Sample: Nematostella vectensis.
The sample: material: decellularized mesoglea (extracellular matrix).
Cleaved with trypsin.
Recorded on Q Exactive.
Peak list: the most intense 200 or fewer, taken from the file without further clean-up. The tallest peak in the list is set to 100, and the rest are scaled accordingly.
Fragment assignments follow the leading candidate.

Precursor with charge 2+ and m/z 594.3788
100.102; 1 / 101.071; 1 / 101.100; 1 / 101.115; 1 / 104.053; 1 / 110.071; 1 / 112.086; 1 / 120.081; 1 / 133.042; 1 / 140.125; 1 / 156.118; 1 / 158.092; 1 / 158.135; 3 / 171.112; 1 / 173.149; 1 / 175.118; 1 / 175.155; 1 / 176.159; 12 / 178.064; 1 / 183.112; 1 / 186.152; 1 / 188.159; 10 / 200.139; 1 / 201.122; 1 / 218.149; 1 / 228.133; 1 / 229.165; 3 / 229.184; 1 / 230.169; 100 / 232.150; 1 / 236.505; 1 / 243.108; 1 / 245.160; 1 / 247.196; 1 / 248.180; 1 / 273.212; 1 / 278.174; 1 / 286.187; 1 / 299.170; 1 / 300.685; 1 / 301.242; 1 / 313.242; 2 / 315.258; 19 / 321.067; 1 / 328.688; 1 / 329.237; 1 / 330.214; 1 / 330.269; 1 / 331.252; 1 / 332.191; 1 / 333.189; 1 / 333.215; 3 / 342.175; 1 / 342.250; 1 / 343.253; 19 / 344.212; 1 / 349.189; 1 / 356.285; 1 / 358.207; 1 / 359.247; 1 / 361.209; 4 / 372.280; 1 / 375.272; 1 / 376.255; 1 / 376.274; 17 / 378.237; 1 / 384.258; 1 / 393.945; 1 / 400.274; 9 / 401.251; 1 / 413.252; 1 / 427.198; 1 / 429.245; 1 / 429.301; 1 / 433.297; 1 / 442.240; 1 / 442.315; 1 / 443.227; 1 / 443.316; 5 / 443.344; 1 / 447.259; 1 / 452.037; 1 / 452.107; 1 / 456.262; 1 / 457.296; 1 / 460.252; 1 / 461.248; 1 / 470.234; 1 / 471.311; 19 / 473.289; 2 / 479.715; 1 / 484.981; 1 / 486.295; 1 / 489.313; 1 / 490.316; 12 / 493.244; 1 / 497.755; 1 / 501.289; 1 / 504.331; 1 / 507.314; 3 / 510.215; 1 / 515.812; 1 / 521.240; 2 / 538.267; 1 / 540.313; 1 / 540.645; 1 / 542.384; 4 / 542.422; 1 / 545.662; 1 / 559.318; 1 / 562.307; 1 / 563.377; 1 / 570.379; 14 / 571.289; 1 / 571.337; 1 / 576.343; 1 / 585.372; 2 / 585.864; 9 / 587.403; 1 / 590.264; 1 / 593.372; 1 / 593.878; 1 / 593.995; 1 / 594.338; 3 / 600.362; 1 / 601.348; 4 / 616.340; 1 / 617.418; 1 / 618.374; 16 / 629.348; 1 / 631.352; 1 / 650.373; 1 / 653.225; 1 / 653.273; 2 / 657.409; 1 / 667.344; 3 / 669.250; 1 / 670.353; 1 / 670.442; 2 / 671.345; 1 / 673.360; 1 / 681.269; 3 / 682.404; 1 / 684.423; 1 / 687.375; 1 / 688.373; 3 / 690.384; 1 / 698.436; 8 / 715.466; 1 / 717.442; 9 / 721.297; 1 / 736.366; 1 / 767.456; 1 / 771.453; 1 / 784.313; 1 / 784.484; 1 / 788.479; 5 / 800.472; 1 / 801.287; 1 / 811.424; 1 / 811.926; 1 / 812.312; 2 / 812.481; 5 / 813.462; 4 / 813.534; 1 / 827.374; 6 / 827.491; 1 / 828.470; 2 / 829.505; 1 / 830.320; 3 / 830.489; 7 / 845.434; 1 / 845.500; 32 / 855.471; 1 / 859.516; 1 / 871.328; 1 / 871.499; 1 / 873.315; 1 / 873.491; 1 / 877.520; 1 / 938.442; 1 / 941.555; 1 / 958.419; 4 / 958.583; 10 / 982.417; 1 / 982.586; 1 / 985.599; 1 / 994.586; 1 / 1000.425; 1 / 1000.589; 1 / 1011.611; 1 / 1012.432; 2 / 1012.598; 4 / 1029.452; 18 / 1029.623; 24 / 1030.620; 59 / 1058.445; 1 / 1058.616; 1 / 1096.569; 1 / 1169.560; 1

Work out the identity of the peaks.
230.169 whole tag
845.500 y6
343.253 b1
315.258 a1
471.311 b3
376.274 y1
618.374 y3
570.379 b4
490.316 y2
585.864 prec-NH3++
717.442 y4
400.274 b2
698.436 b5
812.481 b6
788.479 y5
443.316 a3
542.384 a4
601.348 y3-NH3
473.289 y2-NH3
585.372 prec-H2O++
828.470 y6-NH3
670.442 a5
228.133 int(GAV)
600.362 y3-H2O
101.071 imm(Q)
784.484 a6
359.247 y1-NH3
372.280 a2
771.453 y5-NH3
342.175 int(VQN)
299.170 int(AVQ)

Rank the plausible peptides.
[TMT6plex]-IGAVQNK[TMT6plex]
P(correct): 0.99

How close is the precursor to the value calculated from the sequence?
The calculated m/z comes out at 594.3793, for an error of -0.8 ppm.